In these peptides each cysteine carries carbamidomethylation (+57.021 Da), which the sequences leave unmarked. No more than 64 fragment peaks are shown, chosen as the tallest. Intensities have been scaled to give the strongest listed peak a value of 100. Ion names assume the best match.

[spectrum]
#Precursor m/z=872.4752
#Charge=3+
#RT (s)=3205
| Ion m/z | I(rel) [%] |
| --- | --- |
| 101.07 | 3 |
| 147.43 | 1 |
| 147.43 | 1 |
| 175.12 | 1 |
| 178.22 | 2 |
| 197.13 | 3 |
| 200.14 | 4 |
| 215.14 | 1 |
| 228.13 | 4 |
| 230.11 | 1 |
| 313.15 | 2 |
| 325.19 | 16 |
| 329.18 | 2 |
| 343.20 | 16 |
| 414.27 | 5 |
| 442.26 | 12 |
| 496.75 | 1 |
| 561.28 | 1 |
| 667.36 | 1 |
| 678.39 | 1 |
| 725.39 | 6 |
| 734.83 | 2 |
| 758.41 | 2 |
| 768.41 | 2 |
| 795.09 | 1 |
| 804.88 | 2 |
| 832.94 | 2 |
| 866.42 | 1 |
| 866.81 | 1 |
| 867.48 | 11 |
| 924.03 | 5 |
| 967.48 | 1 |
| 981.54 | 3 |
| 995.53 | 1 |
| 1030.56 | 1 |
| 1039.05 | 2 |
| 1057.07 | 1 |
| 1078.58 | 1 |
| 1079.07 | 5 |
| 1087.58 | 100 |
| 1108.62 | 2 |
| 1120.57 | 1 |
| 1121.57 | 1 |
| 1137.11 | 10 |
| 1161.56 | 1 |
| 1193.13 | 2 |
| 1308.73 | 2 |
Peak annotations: 175.12 -> y1 | 667.36 -> y5 | 768.41 -> y6 | 995.53 -> y8 | 1108.62 -> y9 | 1308.73 -> y11 | 867.48 -> y15^2 | 924.03 -> y16^2 | 981.54 -> y17^2 | 1039.05 -> y18^2 | 1087.58 -> y19^2 | 1137.11 -> y20^2 | 758.41 -> y20^3 | 215.14 -> b2 | 343.20 -> b3 | 442.26 -> b4 | 1078.58 -> y19-H2O^2 | 1079.07 -> y19-NH3^2 | 197.13 -> b2-H2O | 325.19 -> b3-H2O | 414.27 -> a4 | 866.81 -> prec-NH3^3 | 200.14 -> internal QV-CO | 228.13 -> internal QV | 230.11 -> internal TQ | 313.15 -> internal PTN | 329.18 -> internal TQV | 101.07 -> imm(Q)
Proposed sequence: LTQVPDDLPTNITVLNLTHNQLR (very strong, 99%)
Molecular formula: C114H191N33O37
Theoretical neutral mass: 2614.4079 Da
Explained intensity: 88%
Observed mass: 2614.404 Da
Residues the ladder does not order: L1-T2, P9-I12, T13-V14, N16-L17, H19-L22

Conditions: Recorded for this sample: run type: standard. Dissociation method: HCD. These are synthetic peptides, not a digest.